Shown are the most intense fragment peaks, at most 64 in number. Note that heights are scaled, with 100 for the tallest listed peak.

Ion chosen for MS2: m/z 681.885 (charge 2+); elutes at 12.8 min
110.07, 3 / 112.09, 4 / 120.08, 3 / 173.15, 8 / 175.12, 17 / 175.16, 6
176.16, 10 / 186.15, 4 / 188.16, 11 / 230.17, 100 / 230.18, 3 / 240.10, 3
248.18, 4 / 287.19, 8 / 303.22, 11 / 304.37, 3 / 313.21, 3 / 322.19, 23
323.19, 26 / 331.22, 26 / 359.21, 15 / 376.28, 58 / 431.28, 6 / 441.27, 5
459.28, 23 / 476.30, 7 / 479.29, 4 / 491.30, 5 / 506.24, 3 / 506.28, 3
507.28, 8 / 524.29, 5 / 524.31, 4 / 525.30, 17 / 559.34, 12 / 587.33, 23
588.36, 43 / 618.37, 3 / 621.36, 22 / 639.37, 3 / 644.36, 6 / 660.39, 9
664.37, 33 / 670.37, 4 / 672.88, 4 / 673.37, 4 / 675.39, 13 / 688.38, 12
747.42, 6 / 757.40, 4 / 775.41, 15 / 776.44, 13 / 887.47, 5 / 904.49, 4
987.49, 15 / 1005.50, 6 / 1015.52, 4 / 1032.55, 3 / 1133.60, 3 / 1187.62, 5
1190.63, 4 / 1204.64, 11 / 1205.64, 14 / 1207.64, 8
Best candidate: [TMT6plex]-TQQTSPDK[TMT6plex]
Certainty: confident, 99%
Theoretical neutral mass: 1361.7556 Da | Share of listed intensity explained: 57% | Bond coverage: 7 of 7 | Source protein: N-alpha-acetyltransferase 15, NatA auxiliary subunit (NAA15, Q9BXJ9) | Protein's organism: Homo sapiens | Order taken from the database: none
Peak identities: 376.28 = y1 | 491.30 = y2 | 588.36 = y3 | 675.39 = y4 | 776.44 = y5 | 904.49 = y6 | 1032.55 = y7 | 331.22 = b1 | 459.28 = b2 | 587.33 = b3 | 688.38 = b4 | 775.41 = b5 | 987.49 = b7 | 887.47 = y6-NH3 | 1015.52 = y7-NH3 | 441.27 = b2-H2O | 670.37 = b4-H2O | 757.40 = b5-H2O | 303.22 = a1 | 431.28 = a2 | 559.34 = a3 | 660.39 = a4 | 747.42 = a5 | 672.88 = p-H2O^2 | 673.37 = p-NH3^2 | 230.17 = cleaved tag

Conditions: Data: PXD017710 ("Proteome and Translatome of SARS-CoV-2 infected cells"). The sample was taken from Homo sapiens. The sample: run type: fraction series; material: cells; fraction: 3. enzyme=trypsin. Note that the data were acquired on Q Exactive HF with HCD fragmentation.